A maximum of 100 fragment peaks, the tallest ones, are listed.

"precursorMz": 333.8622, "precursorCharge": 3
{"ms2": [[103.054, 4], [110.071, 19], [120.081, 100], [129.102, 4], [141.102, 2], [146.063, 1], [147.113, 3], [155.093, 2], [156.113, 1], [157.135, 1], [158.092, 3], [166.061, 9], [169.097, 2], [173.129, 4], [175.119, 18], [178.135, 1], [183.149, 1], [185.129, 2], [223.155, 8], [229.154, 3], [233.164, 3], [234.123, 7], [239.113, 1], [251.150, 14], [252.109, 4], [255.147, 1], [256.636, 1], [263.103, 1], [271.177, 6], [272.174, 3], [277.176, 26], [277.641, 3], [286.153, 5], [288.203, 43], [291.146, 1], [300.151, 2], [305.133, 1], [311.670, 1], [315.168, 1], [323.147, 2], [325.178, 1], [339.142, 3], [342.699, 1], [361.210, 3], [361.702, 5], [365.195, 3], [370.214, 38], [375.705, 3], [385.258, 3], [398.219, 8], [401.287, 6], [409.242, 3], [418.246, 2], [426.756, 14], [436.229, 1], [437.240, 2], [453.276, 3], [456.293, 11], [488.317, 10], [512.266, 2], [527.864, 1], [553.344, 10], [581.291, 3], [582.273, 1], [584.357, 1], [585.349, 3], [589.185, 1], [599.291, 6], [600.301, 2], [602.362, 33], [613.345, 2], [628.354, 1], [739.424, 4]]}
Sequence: FLHNSILR, 0.99
Mods: none | Monoisotopic mass: 998.5661 Da | Precursor mass error: -1.4 ppm | Share of listed intensity explained: 72% | Species: Homo sapiens
Peak identities: 110.071 immonium H, 120.081 immonium F, 158.092 y1-NH3, 175.119 y1, 223.155 internal LH-CO, 233.164 a2, 251.150 internal LH, 252.109 internal HN, 256.636 b4^2+, 271.177 y2-NH3, 288.203 y2, 291.146 b5-H2O^2+, 300.151 b5^2+, 315.168 internal NSI, 339.142 internal HNS, 361.210 y6-H2O^2+, 361.702 y6-NH3^2+, 365.195 internal LHN, 370.214 y6^2+, 398.219 b3, 401.287 y3, 418.246 y7-NH3^2+, 426.756 y7^2+, 488.317 y4, 512.266 b4, 582.273 b5-NH3, 584.357 y5-H2O, 599.291 b5, 602.362 y5, 739.424 y6

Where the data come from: The sample comes from Homo sapiens. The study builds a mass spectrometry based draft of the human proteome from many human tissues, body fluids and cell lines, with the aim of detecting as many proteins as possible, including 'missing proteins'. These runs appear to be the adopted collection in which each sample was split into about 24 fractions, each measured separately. The digesting enzyme was trypsin. Fragmented by HCD.